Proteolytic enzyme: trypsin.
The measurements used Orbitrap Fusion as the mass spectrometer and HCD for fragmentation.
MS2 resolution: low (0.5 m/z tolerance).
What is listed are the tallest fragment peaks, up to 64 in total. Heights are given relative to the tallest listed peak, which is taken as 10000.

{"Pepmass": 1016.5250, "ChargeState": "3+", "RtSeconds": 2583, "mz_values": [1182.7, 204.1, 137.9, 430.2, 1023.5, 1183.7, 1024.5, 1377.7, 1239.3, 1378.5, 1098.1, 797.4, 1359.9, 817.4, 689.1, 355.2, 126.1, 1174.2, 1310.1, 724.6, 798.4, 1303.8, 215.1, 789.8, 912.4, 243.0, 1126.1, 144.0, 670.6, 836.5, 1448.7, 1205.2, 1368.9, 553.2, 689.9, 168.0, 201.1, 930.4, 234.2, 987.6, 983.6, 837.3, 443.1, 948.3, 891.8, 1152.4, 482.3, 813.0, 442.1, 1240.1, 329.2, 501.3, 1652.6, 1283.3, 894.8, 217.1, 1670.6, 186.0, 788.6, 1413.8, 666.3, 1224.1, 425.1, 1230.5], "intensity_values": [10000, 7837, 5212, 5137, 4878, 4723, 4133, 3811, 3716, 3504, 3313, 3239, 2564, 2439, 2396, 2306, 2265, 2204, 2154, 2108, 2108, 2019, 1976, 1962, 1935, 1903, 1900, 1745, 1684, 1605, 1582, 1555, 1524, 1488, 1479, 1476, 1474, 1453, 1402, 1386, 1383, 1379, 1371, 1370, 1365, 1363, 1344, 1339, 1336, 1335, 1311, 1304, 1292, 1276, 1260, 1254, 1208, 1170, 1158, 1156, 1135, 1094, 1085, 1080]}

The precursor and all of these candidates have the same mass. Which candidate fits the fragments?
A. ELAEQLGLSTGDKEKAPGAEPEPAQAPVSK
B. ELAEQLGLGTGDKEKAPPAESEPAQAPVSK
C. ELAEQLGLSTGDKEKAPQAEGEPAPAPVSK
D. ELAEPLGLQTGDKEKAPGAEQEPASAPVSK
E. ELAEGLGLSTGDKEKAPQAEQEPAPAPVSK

ELAEQLGLSTGDKEKAPGAEPEPAQAPVSK, candidate A.

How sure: very high
Matched peaks: 215.1 = a2, 217.1 = y2-17, 234.2 = y2, 243.0 = b2, 425.1 = b4-18, 430.2 = y4, 443.1 = b4, 501.3 = y5, 553.2 = b5-18, 666.3 = b6-18, 797.4 = y8, 798.4 = y8 isotope, 912.4 = y27^3+, 948.3 = b19^2+, 1023.5 = y10, 1126.1 = b22^2+, 1152.4 = y11, 1182.7 = y24^2+, 1239.3 = y25^2+, 1310.1 = b26^2+, 1377.7 = y14, 1378.5 = y14 isotope, 1448.7 = y15